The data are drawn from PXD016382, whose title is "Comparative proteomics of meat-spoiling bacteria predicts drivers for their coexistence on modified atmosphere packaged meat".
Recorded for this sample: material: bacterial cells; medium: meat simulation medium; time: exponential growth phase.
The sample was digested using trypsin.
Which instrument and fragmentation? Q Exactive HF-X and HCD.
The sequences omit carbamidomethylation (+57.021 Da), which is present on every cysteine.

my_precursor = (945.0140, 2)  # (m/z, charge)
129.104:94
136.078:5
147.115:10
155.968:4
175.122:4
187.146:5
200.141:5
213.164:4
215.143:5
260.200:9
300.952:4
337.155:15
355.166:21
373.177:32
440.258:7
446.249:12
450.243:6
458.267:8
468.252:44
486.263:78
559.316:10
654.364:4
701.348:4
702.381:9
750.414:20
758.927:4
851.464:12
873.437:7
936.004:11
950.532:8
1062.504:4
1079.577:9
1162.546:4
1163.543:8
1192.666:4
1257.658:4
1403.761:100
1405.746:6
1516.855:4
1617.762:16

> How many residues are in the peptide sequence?
16 residues in total.

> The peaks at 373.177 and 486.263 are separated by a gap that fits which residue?
Measured gap 113.086 versus residue mass 113.084: a match to leucine or isoleucine (L/I).

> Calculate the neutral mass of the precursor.
Computed: 1888.013 Da. Method: (m/z − 1.00728) × 2.

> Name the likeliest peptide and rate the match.
EDKIPNLEVTPTYEIK (prob. 99%)

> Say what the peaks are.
{"y1-H2O": 129.104, "imm Y": 136.078, "y1": 147.115, "y2": 260.200, "b3-H2O": 355.166, "b3": 373.177, "a4": 458.267, "b4-H2O": 468.252, "b4": 486.263, "y12²⁺": 702.381, "y6": 750.414, "y13²⁺": 758.927, "y7": 851.464, "prec-H2O²⁺": 936.004, "y8": 950.532, "y9": 1079.577, "y10": 1192.666, "y12": 1403.761, "y13": 1516.855}

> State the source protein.
Phosphoserine phosphatase (ysaA, A0A2X0RUT0, Brochothrix thermosphacta), residues 235 to 250; number of other genes with the same peptide: 1.

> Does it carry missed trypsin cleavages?
missed=1; after K3.

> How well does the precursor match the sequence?
Theoretical m/z = 944.9988, thus error = +16.1 ppm.

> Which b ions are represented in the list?
b3 and b4.